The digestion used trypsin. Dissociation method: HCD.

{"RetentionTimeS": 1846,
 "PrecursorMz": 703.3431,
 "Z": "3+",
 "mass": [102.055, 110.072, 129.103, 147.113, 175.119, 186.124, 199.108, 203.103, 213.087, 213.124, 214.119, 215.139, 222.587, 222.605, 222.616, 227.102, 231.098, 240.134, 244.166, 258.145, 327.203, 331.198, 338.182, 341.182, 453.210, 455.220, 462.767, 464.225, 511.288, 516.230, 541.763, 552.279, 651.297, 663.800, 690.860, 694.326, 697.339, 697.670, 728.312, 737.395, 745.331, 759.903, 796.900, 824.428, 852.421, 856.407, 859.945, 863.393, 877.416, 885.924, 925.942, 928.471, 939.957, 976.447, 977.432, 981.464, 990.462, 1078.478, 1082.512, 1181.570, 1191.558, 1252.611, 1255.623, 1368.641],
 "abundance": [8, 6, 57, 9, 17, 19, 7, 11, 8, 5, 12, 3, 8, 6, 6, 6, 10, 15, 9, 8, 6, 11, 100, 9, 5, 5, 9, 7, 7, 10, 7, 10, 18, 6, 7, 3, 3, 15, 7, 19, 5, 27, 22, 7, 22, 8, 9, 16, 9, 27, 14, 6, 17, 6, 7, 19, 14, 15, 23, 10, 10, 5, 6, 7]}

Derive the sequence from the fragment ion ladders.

Taking the precursor at m/z 703.3431 with its charge of 3+, we get a neutral mass of 2107.007 Da.

Stepping through the y ions from the C-terminus, beginning from water plus a proton (19.018):
y1 175.119: +156.101 = R
y2 338.182: +163.063 = Y
y3 453.210: +115.028 = D
y4 552.279: +99.069 = V
y6 737.395: +185.116 = perhaps G + K (order unknown)
y7 852.421: +115.026 = D
y8 981.464: +129.043 = E
y9 1082.512: +101.048 = T
y10 1181.570: +99.058 = V
y11 1252.611: +71.041 = A
Intact peptide (MH+) less the final y ion: 855.40 = a gap, left open

The b ions, taken from the N-terminus, build up from a proton (1.007):
b2 258.145: +257.138 = perhaps E + K, or R + T (order unknown)
b4 516.230: +258.085 = maybe E + E
b6 728.312: +212.082 = perhaps D + P (order unknown)
b7 856.407: +128.095 = K

That gives [257.138 Da][258.085 Da][212.082 Da]KAVTED[185.116 Da]VDYR; these steps do not settle the rest.

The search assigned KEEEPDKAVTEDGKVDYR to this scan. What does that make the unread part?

KE weighs 257.138, for the gap of 257.138.
EE weighs 258.085, for the gap of 258.085.
PD weighs 212.080, for the gap of 212.082.
GK weighs 185.116, for the gap of 185.116.
The whole peptide comes to 2107.007 Da, against 2107.007 measured.

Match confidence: 99%
Peaks accounted for:
338.182  y2
885.924  b16^2
1082.512  y9
796.900  y14^2
852.421  y7
737.395  y6
186.124  internal-GK
981.464  y8
175.119  y1
697.670  prec-NH3^3
240.134  b2-H2O
925.942  y16^2
990.462  y17^2
203.103  internal-TE-CO
231.098  internal-TE
552.279  y4
516.230  b4
1181.570  y10
877.416  b16-NH3^2
341.182  internal-PDK
213.087  internal-PD
258.145  b2
102.055  imm. E
856.407  b7
511.288  internal-PDKAV
728.312  b6
541.763  y9^2
199.108  internal-EP-CO
690.860  y12^2
464.225  b8^2
227.102  internal-EP
453.210  y3
1252.611  y11
455.220  b8-H2O^2
697.339  prec-H2O^3